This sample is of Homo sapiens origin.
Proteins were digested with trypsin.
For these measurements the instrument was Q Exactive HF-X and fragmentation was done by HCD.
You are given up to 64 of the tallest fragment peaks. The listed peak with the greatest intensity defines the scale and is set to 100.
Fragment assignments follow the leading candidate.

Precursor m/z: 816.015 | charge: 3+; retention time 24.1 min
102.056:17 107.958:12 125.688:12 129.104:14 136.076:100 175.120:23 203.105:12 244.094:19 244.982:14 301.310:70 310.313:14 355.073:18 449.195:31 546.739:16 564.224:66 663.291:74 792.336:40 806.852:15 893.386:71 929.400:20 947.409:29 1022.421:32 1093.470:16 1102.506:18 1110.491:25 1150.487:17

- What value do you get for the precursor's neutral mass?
  From (m/z − 1.00728) × 3 we get 2445.023 Da.

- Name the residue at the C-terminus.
  R (arginine).

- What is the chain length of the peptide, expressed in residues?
  It contains 21 residues.

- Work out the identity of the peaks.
  - 175.120: y1+ +R
- 449.195: y3+ +C(+57.02)N
- 564.224: y4+ +D
- 663.291: y5+ +V
- 792.336: y6+ +E
- 893.386: y7+ +T
- 1022.421: y8+ +E
- 1093.470: y9+ +A
- 1150.487: y10+ +G
- 947.409: b8+
- 1110.491: b9+ +Y
- 929.400: b8-H2O+
- 546.739: b9-H2O++
- 244.094: internal-ADG
- 102.056: immonium E
- 136.076: immonium Y

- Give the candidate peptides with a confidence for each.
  {"KC(+57.02)ALEDETYADGAETEVDC(+57.02)NR": "almost certain, 99%"}

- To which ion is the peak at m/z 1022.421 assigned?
  The ion observed at m/z 1022.421 is y8+. It represents the last 8 residues (ETEVDCNR), charge 1+.

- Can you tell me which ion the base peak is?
  The peak at m/z 136.076 is immonium Y: the immonium ion of tyrosine.

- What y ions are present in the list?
  y1, y3, y4, y5, y6, y7, y8, y9 and y10.